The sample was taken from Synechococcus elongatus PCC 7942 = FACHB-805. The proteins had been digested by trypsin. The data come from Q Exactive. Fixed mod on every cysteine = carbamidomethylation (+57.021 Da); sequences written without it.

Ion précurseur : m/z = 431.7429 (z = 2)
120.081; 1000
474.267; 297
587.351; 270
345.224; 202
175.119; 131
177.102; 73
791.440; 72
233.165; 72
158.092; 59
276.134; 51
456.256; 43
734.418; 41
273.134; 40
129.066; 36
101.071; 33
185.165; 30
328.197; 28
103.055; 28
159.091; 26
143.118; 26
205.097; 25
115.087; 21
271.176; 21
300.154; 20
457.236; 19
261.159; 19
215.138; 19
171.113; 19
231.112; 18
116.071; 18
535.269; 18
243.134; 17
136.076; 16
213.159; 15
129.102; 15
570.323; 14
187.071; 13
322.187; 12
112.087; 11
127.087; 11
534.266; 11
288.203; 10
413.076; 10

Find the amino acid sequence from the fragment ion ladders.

Precursor neutral mass is 861.471 Da (m/z 431.7429, charge state 2+).

The y-ion series, read from the C-terminus, with a start of 19.018 (water plus a proton):
y1 175.119: +156.101 = R
y2 288.203: +113.084 = L/I
y3 345.224: +57.021 = G
y4 474.267: +129.043 = E
y5 587.351: +113.084 = L/I
y6 734.418: +147.067 = F
y7 791.440: +57.022 = G
From the last y ion to the intact peptide (MH+): 71.04 = A

b ladder, read from the N-terminal end, beginning with a proton (1.007):
b? 129.066: +128.059 = a gap that fits Q, or A + G (order open)
b? 276.134: +147.068 = F

Assigned peptide AGFLEGLR, theoretical mass 861.471 Da. The masses do not tell L from I, so that choice is not read from the ladders.

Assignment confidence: firm
Marked peaks:
- 120.081: immonium F
- 474.267: y4
- 587.351: y5
- 345.224: y3
- 175.119: y1
- 177.102: internal GF-CO
- 791.440: y7
- 233.165: internal FL-CO
- 158.092: y1-NH3
- 276.134: b3
- 456.256: y4-H2O
- 734.418: y6
- 129.066: b2
- 101.071: a2
- 328.197: y3-NH3
- 143.118: internal GL-CO
- 205.097: internal GF
- 271.176: y2-NH3
- 300.154: internal LEG
- 457.236: y4-NH3
- 261.159: internal FL
- 215.138: internal LE-CO
- 171.113: internal GL
- 243.134: internal LE
- 570.323: y5-NH3
- 187.071: internal EG
- 112.087: immonium R-NH3
- 288.203: y2